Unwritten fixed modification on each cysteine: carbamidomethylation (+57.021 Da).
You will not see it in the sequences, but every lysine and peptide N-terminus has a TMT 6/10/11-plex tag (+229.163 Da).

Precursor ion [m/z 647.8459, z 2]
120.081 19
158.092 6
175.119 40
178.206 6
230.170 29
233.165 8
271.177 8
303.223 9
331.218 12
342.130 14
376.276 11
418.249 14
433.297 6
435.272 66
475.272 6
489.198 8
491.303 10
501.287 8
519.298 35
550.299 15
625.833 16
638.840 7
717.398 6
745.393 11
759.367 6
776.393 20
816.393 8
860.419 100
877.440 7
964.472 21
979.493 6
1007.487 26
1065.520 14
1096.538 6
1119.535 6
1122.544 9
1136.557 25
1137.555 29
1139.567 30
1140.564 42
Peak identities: 175.119 (y1) | 435.272 (y3) | 550.299 (y4) | 776.393 (y6) | 877.440 (y7) | 964.472 (y8) | 331.218 (b1) | 418.249 (b2) | 519.298 (b3) | 745.393 (b5) | 860.419 (b6) | 1007.487 (b7) | 158.092 (y1-NH3) | 271.177 (y2-NH3) | 759.367 (y6-NH3) | 501.287 (b3-H2O) | 303.223 (a1) | 491.303 (a3) | 717.398 (a5) | 979.493 (a7) | 638.840 (p-H2O++) | 342.130 (internal PED) | 489.198 (internal PEDF) | 120.081 (imm F) | 230.170 (intact tag)
ID: TSTPEDFIR [99%]
Formula: C54[13C]4H92N13[15N]O19 | Protein's organism: Mus musculus | Stretches of unproven order: P4-E5

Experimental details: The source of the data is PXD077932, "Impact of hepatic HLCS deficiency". Sample source (organism): Mus musculus. Conditions of this sample: run type: fraction series; material: liver; genotype: Hlcs floxed; time: 24 h fasted; tmt mix: eGFP-injected control and iCre-injected Hlcs liver knockout; fraction: 19. The protein sample was treated with trypsin for digestion. The spectra come from Orbitrap Fusion Lumos, and fragmentation was by HCD.